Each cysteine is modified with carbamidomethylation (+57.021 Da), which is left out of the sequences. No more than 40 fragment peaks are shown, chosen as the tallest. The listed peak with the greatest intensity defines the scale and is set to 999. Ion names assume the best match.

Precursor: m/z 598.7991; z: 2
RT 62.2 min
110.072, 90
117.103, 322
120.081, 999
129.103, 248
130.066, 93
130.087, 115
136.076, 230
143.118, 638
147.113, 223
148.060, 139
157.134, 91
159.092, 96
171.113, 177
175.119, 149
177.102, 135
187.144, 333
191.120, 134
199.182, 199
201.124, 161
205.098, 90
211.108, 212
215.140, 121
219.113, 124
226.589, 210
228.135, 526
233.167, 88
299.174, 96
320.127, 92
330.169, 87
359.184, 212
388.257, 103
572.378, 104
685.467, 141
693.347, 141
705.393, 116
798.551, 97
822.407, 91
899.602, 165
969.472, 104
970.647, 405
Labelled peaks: y1 (175.119) | y6 (822.407) | y7 (969.472) | b3 (228.135) | immonium F (120.081)
Proposed peptides:
1) GGLFEFIEER	strong, 90%
Modifications: none
Formula: C55H81N13O17
Calculated mass: 1195.5873 Da
Error: -3.1 ppm
Explained intensity: 24%
Cleavages seen: 3 of 9
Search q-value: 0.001
Order taken from the database: G1-L3, E5-E9
Probable second peptide in the scan: VQATLLALAGLK (2+), giving y1 (147.113) | b3 (299.174) | y4 (388.257) | y6 (572.378) | y7 (685.467) | y8 (798.551)

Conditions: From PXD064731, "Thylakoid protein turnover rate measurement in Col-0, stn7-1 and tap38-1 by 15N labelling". The origin of the sample is Arabidopsis thaliana. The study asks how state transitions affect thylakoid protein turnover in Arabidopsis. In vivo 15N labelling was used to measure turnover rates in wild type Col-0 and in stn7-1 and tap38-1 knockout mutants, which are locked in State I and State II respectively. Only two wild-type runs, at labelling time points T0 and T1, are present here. The sample: strain: Col-0; genotype: wild type; treatment: 15N metabolic labelling. The digesting enzyme was trypsin. Acquisition: HCD on Orbitrap Exploris 240.